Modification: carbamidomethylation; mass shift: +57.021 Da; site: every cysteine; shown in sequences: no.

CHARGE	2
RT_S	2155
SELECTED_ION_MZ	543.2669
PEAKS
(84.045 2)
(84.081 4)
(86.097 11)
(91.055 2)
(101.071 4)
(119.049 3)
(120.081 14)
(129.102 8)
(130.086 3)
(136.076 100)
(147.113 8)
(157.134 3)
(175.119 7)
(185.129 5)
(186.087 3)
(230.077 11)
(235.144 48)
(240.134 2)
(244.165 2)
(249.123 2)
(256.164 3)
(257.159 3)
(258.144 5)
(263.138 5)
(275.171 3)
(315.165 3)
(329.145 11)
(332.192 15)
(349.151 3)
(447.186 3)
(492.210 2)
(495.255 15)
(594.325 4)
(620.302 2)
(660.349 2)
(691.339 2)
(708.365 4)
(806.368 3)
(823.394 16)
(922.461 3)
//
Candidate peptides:
1) YVDNVYGQK, 0.99
Formula: C49H72N12O16; Theoretical neutral mass: 1084.5189 Da; Precursor mass error: +0.3 ppm; Intensity explained: 82%; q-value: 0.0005; Measured neutral mass: 1084.519 Da
Ions assigned:
y_1 147.11
y_2 275.17
y_3 332.19
y_4 495.26
y_5 594.33
y_6 708.37
y_7 823.39
y_8 922.46
b_2 263.14
b_4 492.21
y_1-H2O 129.10
y_1-NH3 130.09
y_2-H2O 257.16
y_2-NH3 258.14
y_3-NH3 315.17
y_6-NH3 691.34
y_7-NH3 806.37
a_2 235.14
int(GQ) 186.09
int(DN) 230.08
int(VDN) 329.15
int(YGQ) 349.15
immonium Q-NH3 84.05
immonium K-NH3 84.08
immonium Q 101.07
immonium Y 136.08

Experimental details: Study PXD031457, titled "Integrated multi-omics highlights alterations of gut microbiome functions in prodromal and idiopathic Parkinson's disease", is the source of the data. Recorded for this sample: organism: human gut metagenome; material: feces; clinical group: idiopathic REM sleep behaviour disorder. Proteins were proteolysed with trypsin. The peptides were measured on Q Exactive HF.